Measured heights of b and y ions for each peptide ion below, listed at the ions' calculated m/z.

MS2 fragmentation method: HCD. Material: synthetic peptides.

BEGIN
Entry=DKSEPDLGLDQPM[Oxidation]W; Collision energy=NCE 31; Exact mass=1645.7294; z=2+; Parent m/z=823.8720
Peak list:
Masse 205.097, Int. 5 <y1>
Masse 244.129, Int. 7 <b2>
Masse 331.161, Int. 3 <b3>
Masse 352.133, Int. 20 <y2>
Masse 449.185, Int. 100 <y3>
Masse 460.204, Int. 18 <b4>
Masse 557.257, Int. 2 <b5>
Masse 577.244, Int. 3 <y4>
Masse 599.783, Int. 2 <b11 2+>
Masse 648.309, Int. 2 <b12 2+>
Masse 672.284, Int. 8 <b6>
Masse 785.368, Int. 11 <b7>
Masse 862.376, Int. 4 <y7>
Masse 955.473, Int. 11 <b9>
Masse 1070.500, Int. 11 <b10>
Masse 1187.540, Int. 6 <y10>
Masse 1198.559, Int. 30 <b11>
Masse 1442.647, Int. 2 <b13>
END

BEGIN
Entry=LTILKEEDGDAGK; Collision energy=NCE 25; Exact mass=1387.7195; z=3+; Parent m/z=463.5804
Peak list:
Masse 147.113, Int. 2 <y1>
Masse 204.134, Int. 3 <y2>
Masse 215.139, Int. 25 <b2>
Masse 275.171, Int. 11 <y3>
Masse 328.223, Int. 2 <b3>
Masse 447.220, Int. 7 <y5>
Masse 474.717, Int. 25 <y9 2+>
Masse 531.259, Int. 42 <y10 2+>
Masse 562.247, Int. 5 <y6>
Masse 587.801, Int. 100 <y11 2+>
Masse 638.325, Int. 85 <y12 2+>
Masse 691.289, Int. 5 <y7>
Masse 820.332, Int. 14 <y8>
Masse 948.427, Int. 12 <y9>
Masse 1061.511, Int. 4 <y10>
END

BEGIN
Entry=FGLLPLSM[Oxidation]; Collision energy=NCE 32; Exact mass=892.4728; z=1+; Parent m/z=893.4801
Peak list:
Masse 166.053, Int. 4 <y1>
Masse 205.097, Int. 6 <b2>
Masse 253.085, Int. 42 <y2>
Masse 318.181, Int. 23 <b3>
Masse 366.169, Int. 6 <y3>
Masse 431.265, Int. 3 <b4>
Masse 463.222, Int. 100 <y4>
Masse 528.318, Int. 7 <b5>
Masse 576.306, Int. 6 <y5>
Masse 641.402, Int. 2 <b6>
END

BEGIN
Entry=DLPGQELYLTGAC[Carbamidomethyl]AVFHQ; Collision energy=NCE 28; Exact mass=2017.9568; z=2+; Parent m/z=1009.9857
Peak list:
Masse 147.076, Int. 8 <y1>
Masse 229.118, Int. 3 <b2>
Masse 284.135, Int. 12 <y2>
Masse 326.171, Int. 1 <b3>
Masse 431.204, Int. 13 <y3>
Masse 511.251, Int. 3 <b5>
Masse 530.272, Int. 4 <y4>
Masse 601.309, Int. 4 <y5>
Masse 640.294, Int. 7 <b6>
Masse 753.378, Int. 6 <b7>
Masse 761.340, Int. 8 <y6>
Masse 832.377, Int. 6 <y7>
Masse 889.398, Int. 26 <y8>
Masse 895.930, Int. 100 <y16 2+>
Masse 916.441, Int. 7 <b8>
Masse 952.472, Int. 1 <y17 2+>
Masse 990.446, Int. 34 <y9>
Masse 1029.525, Int. 4 <b9>
Masse 1103.530, Int. 27 <y10>
Masse 1130.573, Int. 4 <b10>
Masse 1266.594, Int. 22 <y11>
Masse 1379.678, Int. 10 <y12>
Masse 1508.720, Int. 4 <y13>
END

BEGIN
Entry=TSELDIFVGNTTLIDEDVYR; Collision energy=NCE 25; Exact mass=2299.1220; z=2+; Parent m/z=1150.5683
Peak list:
Masse 175.119, Int. 9 <y1>
Masse 318.130, Int. 17 <b3>
Masse 338.182, Int. 17 <y2>
Masse 431.214, Int. 9 <b4>
Masse 437.251, Int. 12 <y3>
Masse 546.241, Int. 69 <b5>
Masse 659.325, Int. 50 <b6>
Masse 681.320, Int. 12 <y5>
Masse 796.347, Int. 55 <y6>
Masse 806.393, Int. 41 <b7>
Masse 905.461, Int. 52 <b8>
Masse 909.431, Int. 30 <y7>
Masse 1022.515, Int. 19 <y8>
Masse 1123.563, Int. 26 <y9>
Masse 1224.611, Int. 20 <y10>
Masse 1338.654, Int. 19 <y11>
Masse 1395.675, Int. 100 <y12>
Masse 1494.743, Int. 38 <y13>
Masse 1641.812, Int. 36 <y14>
END